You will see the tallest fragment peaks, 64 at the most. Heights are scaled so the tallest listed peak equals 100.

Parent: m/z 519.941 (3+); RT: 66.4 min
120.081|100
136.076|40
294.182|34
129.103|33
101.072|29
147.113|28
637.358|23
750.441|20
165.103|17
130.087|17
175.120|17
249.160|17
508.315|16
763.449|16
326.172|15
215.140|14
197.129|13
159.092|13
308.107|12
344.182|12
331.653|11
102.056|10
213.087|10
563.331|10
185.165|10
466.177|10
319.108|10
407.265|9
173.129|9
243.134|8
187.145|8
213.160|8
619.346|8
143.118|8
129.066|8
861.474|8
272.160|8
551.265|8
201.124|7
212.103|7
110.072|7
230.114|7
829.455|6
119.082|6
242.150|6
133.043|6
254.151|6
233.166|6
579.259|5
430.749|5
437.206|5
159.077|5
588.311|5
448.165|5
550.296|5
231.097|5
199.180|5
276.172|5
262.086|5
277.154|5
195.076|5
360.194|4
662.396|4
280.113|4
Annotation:
| m/z | ion |
|---|---|
| 147.113 | y1 |
| 294.182 | y2 |
| 407.265 | y3 |
| 508.315 | y4 |
| 637.358 | y5 |
| 750.441 | y6 |
| 308.107 | b2 |
| 466.177 | b4 |
| 579.259 | b5 |
| 129.103 | y1-H2O |
| 130.087 | y1-NH3 |
| 276.172 | y2-H2O |
| 277.154 | y2-NH3 |
| 619.346 | y5-H2O |
| 861.474 | y7-NH3 |
| 430.749 | y7-H2O^2+ |
| 448.165 | b4-H2O |
| 280.113 | a2 |
| 551.265 | a5 |
| 254.151 | internal TGL-H2O |
| 272.160 | internal TGL |
| 319.108 | internal C(+57.02)TG |
| 326.172 | internal IET-H2O |
| 344.182 | internal IET |
| 101.072 | imm(Q) |
| 102.056 | imm(E) |
| 120.081 | imm(F) |
| 133.043 | imm(C(cam)) |
Sequence: FC(+57.02)TGLTQIETLFK (0.99)
Elemental formula: C71H112N16O21S
Share of listed intensity explained: 57%
Backbone bonds with an ion: 9 of 12
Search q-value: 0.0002
Measured neutral mass: 1556.801 Da

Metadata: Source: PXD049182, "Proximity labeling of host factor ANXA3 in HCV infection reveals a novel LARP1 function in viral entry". Digested with trypsin. MS instrument: Q Exactive | fragmentation: HCD.